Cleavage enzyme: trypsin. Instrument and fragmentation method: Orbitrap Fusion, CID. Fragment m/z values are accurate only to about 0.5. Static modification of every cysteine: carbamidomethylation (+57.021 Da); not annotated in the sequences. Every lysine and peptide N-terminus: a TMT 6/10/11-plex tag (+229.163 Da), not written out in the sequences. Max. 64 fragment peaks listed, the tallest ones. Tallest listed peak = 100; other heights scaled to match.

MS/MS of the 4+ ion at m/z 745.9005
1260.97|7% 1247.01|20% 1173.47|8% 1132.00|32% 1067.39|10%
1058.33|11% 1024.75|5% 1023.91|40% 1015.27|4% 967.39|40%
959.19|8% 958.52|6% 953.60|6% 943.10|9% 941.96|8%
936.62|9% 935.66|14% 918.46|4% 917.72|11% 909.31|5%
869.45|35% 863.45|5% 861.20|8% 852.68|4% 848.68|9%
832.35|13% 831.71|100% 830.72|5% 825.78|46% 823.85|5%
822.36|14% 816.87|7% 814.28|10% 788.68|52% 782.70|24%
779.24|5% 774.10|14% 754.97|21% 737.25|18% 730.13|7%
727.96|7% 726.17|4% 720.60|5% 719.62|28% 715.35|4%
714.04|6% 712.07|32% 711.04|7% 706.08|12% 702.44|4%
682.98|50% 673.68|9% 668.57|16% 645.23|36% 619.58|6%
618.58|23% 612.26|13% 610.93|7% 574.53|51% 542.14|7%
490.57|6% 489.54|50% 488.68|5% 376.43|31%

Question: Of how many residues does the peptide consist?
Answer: Its length is 20 residues.

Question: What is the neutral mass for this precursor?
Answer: 2979.573 Da. Working: subtract the proton mass 1.00728 from the m/z, then multiply by 4.

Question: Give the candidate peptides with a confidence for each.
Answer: WRVEYQEDRNDLVISETELK (99%)

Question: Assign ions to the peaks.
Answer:
831.71  b18^3
788.68  b17^3
574.53  y8^2 or b11^3
682.98  b14^3
489.54  y2
1023.91  b14^2
967.39  b13^2
645.23  b13^3
869.45  b19^3
712.07  b15^3
1132.00  b16^2
376.43  y1
719.62  y4
618.58  y3
754.97  b16^3
1247.01  b18^2
668.57  b8^2
935.66  y6
612.26  b12^3
917.72  b12^2
1058.33  b15-H2O^2
1067.39  b15^2
936.62  y6 iso1
848.68  y5
673.68  y15^3
861.20  b11^2
1173.47  b17-H2O^2
610.93  b7^2
1260.97  y9
619.58  y3 iso1
490.57  y2 iso1
823.85  y12^2
720.60  y4 iso1
830.72  y5-H2O

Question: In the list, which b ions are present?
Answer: b7, b8, b11, b12, b13, b14, b15, b16, b17, b18 and b19.

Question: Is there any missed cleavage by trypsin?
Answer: Cleavage did not occur after R2 and R9; the total is 2.

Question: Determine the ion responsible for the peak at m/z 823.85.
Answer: m/z 823.85 is identified as y12^2, representing the last 12 residues (RNDLVISETELK), charge 2+.